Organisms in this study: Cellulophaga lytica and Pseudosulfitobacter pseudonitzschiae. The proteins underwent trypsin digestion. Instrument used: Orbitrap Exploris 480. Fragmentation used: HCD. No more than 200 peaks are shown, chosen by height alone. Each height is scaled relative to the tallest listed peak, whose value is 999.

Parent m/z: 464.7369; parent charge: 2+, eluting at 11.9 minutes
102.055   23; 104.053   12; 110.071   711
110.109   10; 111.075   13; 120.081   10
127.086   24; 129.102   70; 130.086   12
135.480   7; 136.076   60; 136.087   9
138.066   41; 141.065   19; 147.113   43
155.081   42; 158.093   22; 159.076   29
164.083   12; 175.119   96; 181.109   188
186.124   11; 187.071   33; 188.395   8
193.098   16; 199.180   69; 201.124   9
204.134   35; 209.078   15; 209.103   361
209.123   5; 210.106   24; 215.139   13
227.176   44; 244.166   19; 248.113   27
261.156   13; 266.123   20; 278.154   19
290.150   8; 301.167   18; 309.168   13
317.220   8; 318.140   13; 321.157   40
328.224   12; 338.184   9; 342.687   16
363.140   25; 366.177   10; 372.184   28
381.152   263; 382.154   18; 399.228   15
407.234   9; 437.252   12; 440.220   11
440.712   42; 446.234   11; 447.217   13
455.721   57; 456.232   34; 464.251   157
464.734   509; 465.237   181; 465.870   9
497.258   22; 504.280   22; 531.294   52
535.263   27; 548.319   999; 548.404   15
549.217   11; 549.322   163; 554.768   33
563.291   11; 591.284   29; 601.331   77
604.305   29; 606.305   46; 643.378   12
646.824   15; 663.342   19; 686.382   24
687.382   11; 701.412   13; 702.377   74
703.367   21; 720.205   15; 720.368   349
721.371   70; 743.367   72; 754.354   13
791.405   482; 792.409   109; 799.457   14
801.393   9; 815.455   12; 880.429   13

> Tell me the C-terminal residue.
Arginine, R.

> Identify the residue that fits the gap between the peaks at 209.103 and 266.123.
It works out to 57.020, which fits glycine (G) (residue mass 57.021).

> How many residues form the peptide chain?
Residue count: 8.

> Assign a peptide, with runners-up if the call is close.
HAGDPLYR (confidence 99%)

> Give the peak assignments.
[(175.119, "y1"), (338.184, "y2"), (548.319, "y4"), (663.342, "y5"), (720.368, "y6"), (791.405, "y7"), (209.103, "b2"), (266.123, "b3"), (381.152, "b4"), (591.284, "b6"), (754.354, "b7"), (158.093, "y1-NH3"), (321.157, "y2-NH3"), (531.294, "y4-NH3"), (248.113, "b3-H2O"), (363.140, "b4-H2O"), (181.109, "a2"), (563.291, "a6"), (464.734, "parent^2"), (110.071, "imm H"), (136.076, "imm Y"), (111.075, "imm H M+1"), (210.106, "b2 M+1"), (382.154, "b4 M+1"), (465.237, "parent^2 M+1"), (549.322, "y4 M+1"), (721.371, "y6 M+1"), (792.409, "y7 M+1")]

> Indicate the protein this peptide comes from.
Zinc-dependent metalloprotease (Celly_0681, F0RBB3, Cellulophaga lytica), residues 544 to 551.